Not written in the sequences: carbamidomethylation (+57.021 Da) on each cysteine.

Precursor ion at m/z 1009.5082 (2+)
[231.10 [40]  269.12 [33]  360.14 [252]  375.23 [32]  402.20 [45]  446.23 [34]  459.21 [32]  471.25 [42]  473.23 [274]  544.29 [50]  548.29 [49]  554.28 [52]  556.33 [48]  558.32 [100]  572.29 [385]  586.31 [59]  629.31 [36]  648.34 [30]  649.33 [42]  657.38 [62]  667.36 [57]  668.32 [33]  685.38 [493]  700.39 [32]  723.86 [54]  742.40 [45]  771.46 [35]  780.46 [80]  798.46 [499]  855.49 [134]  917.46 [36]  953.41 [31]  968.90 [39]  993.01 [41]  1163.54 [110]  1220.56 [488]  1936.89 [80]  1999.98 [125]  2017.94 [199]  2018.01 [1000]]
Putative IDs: {"TEEIVLIGGNDQTTGDVTR": "99%"}
Modified residues: none
Calculated monoisotopic mass: 2016.9964 Da
Intensity explained: 76%
Bonds covered: 8 of 18
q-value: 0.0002
Precursor neutral mass: 2017.002 Da
Stretches of unproven order: T1-E2, G9-T13, T14-R19
Fragment matches:
- 231.10: b2+
- 360.14: b3+
- 471.25: EEIV internal
- 473.23: b4+
- 554.28: b5-H2O+
- 572.29: b5+
- 648.34: y6+
- 657.38: a6+
- 667.36: b6-H2O+
- 685.38: b6+
- 723.86: y14++
- 780.46: b7-H2O+
- 798.46: b7+
- 855.49: b8+
- 1163.54: y11+
- 1220.56: y12+
- 2018.01: precursor+

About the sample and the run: enzyme=trypsin. The instrument used was timsTOF Pro.